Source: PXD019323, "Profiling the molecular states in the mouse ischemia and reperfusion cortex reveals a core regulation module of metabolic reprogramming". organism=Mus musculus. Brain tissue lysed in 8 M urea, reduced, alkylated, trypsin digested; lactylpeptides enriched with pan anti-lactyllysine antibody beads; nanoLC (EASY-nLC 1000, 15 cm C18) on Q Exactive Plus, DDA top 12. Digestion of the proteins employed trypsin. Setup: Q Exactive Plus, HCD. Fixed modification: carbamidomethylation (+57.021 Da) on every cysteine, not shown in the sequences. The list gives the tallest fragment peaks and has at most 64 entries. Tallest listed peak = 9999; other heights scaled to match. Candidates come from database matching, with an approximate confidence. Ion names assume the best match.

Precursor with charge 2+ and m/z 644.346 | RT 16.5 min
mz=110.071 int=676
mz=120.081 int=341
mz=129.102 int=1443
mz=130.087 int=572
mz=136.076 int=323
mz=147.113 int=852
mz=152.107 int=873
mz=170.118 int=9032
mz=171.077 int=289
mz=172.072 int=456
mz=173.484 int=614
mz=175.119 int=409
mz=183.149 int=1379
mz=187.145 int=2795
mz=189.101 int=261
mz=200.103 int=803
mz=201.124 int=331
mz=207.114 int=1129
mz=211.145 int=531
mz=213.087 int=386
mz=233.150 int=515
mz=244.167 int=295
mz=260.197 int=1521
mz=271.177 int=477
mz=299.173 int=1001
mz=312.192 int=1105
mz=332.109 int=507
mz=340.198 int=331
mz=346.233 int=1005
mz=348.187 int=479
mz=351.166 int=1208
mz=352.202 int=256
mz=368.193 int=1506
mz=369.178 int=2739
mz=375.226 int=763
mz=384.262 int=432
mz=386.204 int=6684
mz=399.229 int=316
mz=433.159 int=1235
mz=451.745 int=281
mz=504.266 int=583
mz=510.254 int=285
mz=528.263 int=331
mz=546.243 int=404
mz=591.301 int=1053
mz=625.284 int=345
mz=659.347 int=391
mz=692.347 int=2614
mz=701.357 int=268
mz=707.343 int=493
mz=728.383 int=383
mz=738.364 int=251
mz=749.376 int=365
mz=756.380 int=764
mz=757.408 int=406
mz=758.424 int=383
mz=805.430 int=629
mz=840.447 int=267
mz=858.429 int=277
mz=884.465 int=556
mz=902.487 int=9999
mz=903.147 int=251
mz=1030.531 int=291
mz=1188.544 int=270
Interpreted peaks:
902.487,y8
386.204,b3
369.178,b3-NH3
692.347,y6
260.197,y2
368.193,b3-H2O
129.102,y1-H2O
183.149,internal-PI-CO
433.159,internal-TSED
312.192,internal-K[+86.0368]P
591.301,y5
147.113,y1
375.226,y3
805.430,y7
504.266,y4
130.087,y1-NH3
884.465,y8-H2O
211.145,internal-PI
332.109,internal-SED
172.072,b2
528.263,internal-PITSE
451.745,y8 2+
First choice: NGK[+86.0368]PITSEDIK [very likely, 90%]
Theoretical neutral mass: 1286.6718 Da
Share of listed intensity explained: 55%
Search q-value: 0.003
Protein: ATP-dependent 6-phosphofructokinase, muscle type (Pfkm, P47857)
Residues: 270-280
Taxon: Mus musculus
Precursor neutral mass: 1286.677 Da
Order not shown by the fragments: N1-G2